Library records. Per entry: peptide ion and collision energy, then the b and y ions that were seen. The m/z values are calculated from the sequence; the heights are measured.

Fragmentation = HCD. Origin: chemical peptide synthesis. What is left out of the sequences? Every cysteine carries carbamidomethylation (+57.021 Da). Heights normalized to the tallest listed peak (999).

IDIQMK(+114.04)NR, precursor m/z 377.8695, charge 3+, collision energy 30
175.119 [240] "y(1)+"
229.118 [490] "b(2)+"
266.154 [10] "y(3)++"
289.162 [539] "y(2)+"
331.674 [20] "y(4)++"
342.202 [50] "b(3)+"
452.245 [20] "y(6)++"
470.261 [40] "b(4)+"
531.300 [569] "y(3)+"
662.340 [999] "y(4)+"
790.399 [749] "y(5)+"

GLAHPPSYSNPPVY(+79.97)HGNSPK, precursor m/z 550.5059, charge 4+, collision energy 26
147.113 [10] "y(1)+"
171.113 [60] "b(2)+"
244.166 [50] "y(2)+"
379.209 [20] "b(4)+"
392.513 [300] "y(10)+++"
430.527 [20] "y(11)+++"
455.725 [20] "b(9)++"
512.746 [20] "b(10)++"
539.740 [280] "y(9)++"
588.266 [999] "y(10)++"
607.605 [60] "y(16)+++"
645.287 [70] "y(11)++"
660.346 [100] "b(7)+"
676.970 [60] "y(18)+++"
688.803 [60] "y(12)++"
823.410 [120] "b(8)+"
910.442 [50] "b(9)+"
910.904 [80] "y(16)++"
1024.485 [60] "b(10)+"
1078.472 [20] "y(9)+"

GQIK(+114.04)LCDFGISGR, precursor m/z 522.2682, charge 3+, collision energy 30
175.119 [70] "y(1)+"
186.087 [629] "b(2)+"
216.632 [20] "y(4)++"
232.140 [70] "y(2)+"
299.171 [80] "b(3)+"
318.677 [40] "y(6)++"
319.172 [509] "y(3)+"
432.257 [220] "y(4)+"
456.206 [30] "y(8)++"
489.278 [999] "y(5)+"
512.748 [20] "y(9)++"
541.309 [60] "b(4)+"
633.817 [200] "y(10)++"
636.346 [280] "y(6)+"
654.393 [60] "b(5)+"
690.359 [130] "y(11)++"
751.373 [250] "y(7)+"
814.424 [20] "b(6)+"
911.404 [180] "y(8)+"
929.451 [40] "b(7)+"
1024.488 [140] "y(9)+"
1133.541 [20] "b(9)+"

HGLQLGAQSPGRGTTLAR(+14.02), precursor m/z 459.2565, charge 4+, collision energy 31
189.135 [120] "y(1)+"
195.088 [100] "b(2)+"
218.619 [120] "b(4)++"
260.172 [30] "y(2)+"
275.161 [110] "b(5)++"
303.672 [150] "b(6)++"
308.172 [150] "b(3)+"
314.854 [110] "y(9)+++"
339.190 [40] "b(7)++"
373.256 [30] "y(3)+"
394.741 [10] "y(7)++"
423.251 [80] "y(8)++"
436.230 [829] "b(4)+"
471.778 [909] "y(9)++"
474.303 [40] "y(4)+"
515.294 [999] "y(10)++"
549.314 [110] "b(5)+"
579.323 [739] "y(11)++"
606.336 [500] "b(6)+"
614.841 [340] "y(12)++"
632.373 [80] "y(6)+"
643.352 [659] "y(13)++"
677.373 [130] "b(7)+"
699.894 [90] "y(14)++"
805.432 [60] "b(8)+"

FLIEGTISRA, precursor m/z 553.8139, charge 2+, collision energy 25
246.156 [10] "y(2)+"
261.160 [809] "b(2)+"
333.188 [80] "y(3)+"
374.244 [160] "b(3)+"
423.738 [270] "y(8)++"
446.272 [70] "y(4)+"
480.280 [30] "y(9)++"
503.286 [120] "b(4)+"
509.290 [40] "b(9)++"
547.320 [90] "y(5)+"
560.308 [20] "b(5)+"
604.341 [649] "y(6)+"
661.356 [20] "b(6)+"
733.384 [909] "y(7)+"
846.468 [999] "y(8)+"
959.552 [60] "y(9)+"

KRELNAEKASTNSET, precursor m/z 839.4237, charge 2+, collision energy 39
120.066 [70] "y(1)+"
285.203 [100] "b(2)+"
414.246 [100] "b(3)+"
421.230 [60] "b(7)++"
485.277 [170] "b(8)++"
520.796 [250] "b(9)++"
527.330 [140] "b(4)+"
564.312 [110] "b(10)++"
614.836 [130] "b(11)++"
641.373 [290] "b(5)+"
671.857 [90] "b(12)++"
712.410 [250] "b(6)+"
715.373 [60] "b(13)++"
779.895 [80] "b(14)++"
841.453 [999] "b(7)+"
969.548 [490] "b(8)+"
1040.585 [230] "b(9)+"
1127.617 [80] "b(10)+"
1228.664 [50] "b(11)+"
1342.707 [60] "b(12)+"

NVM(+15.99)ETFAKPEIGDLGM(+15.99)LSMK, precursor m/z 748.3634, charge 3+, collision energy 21
214.119 [207] "b(2)+"
361.154 [103] "b(3)+"
490.197 [69] "b(4)+"
591.244 [34] "b(5)+"
638.816 [69] "b(11)++"
653.823 [207] "y(12)++"
682.326 [172] "y(6)+"
717.870 [103] "y(13)++"
724.840 [34] "b(13)++"
753.389 [138] "y(14)++"
781.382 [69] "b(14)++"
795.410 [69] "y(7)+"
809.350 [103] "b(7)+"
826.923 [207] "y(15)++"
877.447 [241] "y(16)++"
910.437 [69] "y(8)+"
941.968 [482] "y(17)++"
967.459 [138] "y(9)+"
1015.486 [999] "y(18)++"
1306.638 [34] "y(12)+"

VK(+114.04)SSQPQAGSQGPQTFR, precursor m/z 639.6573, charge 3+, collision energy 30
175.119 [70] "y(1)+"
322.187 [80] "y(2)+"
322.672 [60] "b(5)++"
324.677 [110] "y(5)++"
342.214 [130] "b(2)+"
353.188 [50] "y(6)++"
371.198 [80] "b(6)++"
423.235 [140] "y(3)+"
429.246 [50] "b(3)+"
435.227 [130] "b(7)++"
460.733 [20] "y(8)++"
470.746 [110] "b(8)++"
499.257 [70] "b(9)++"
516.278 [40] "b(4)+"
524.762 [30] "y(10)++"
542.773 [40] "b(10)++"
551.294 [70] "y(4)+"
588.791 [20] "y(11)++"
635.313 [20] "b(12)++"
637.318 [360] "y(12)++"
644.336 [999] "b(5)+"
648.346 [380] "y(5)+"
705.368 [869] "y(6)+"
741.389 [40] "b(6)+"
747.868 [50] "b(14)++"
798.392 [20] "b(15)++"
833.426 [280] "y(7)+"
869.448 [100] "b(7)+"
920.458 [220] "y(8)+"
940.485 [60] "b(8)+"
977.480 [679] "y(9)+"
997.506 [30] "b(9)+"
1048.517 [569] "y(10)+"
1084.538 [20] "b(10)+"
1176.576 [40] "y(11)+"
1273.628 [20] "y(12)+"

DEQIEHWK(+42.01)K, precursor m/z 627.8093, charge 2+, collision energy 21
147.113 [450] "y(1)+"
245.077 [310] "b(2)+"
317.218 [290] "y(2)+"
373.135 [759] "b(3)+"
441.745 [30] "y(6)++"
486.219 [260] "b(4)+"
503.298 [450] "y(3)+"
505.775 [959] "y(7)++"
554.757 [120] "b(8)++"
570.296 [999] "y(8)++"
615.262 [210] "b(5)+"
640.357 [719] "y(4)+"
752.321 [330] "b(6)+"
769.399 [829] "y(5)+"
882.483 [619] "y(6)+"
938.400 [210] "b(7)+"
1010.542 [180] "y(7)+"
1108.506 [629] "b(8)+"

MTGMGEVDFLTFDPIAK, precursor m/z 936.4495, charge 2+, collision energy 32
147.113 [60] "y(1)+"
218.150 [210] "y(2)+"
233.095 [120] "b(2)+"
290.117 [350] "b(3)+"
331.234 [30] "y(3)+"
421.157 [30] "b(4)+"
428.287 [999] "y(4)+"
478.179 [20] "b(5)+"
526.295 [10] "y(9)++"
543.314 [180] "y(5)+"
607.221 [30] "b(6)+"
690.382 [130] "y(6)+"
706.290 [20] "b(7)+"
791.430 [280] "y(7)+"
904.514 [170] "y(8)+"
968.385 [20] "b(9)+"
1051.582 [130] "y(9)+"
1166.609 [290] "y(10)+"
1265.678 [200] "y(11)+"
1394.720 [50] "y(12)+"
1451.742 [150] "y(13)+"
1582.782 [20] "y(14)+"
1639.804 [30] "y(15)+"
1740.851 [10] "y(16)+"

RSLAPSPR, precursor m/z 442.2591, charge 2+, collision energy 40
175.119 [999] "y(1)+"
228.632 [65] "y(4)++"
244.140 [104] "b(2)+"
272.172 [272] "y(2)+"
357.224 [130] "b(3)+"
359.204 [65] "y(3)+"
428.262 [960] "b(4)+"
456.257 [532] "y(4)+"
525.314 [52] "b(5)+"
527.294 [350] "y(5)+"
612.346 [700] "b(6)+"
640.378 [480] "y(6)+"
709.399 [156] "b(7)+"
727.410 [934] "y(7)+"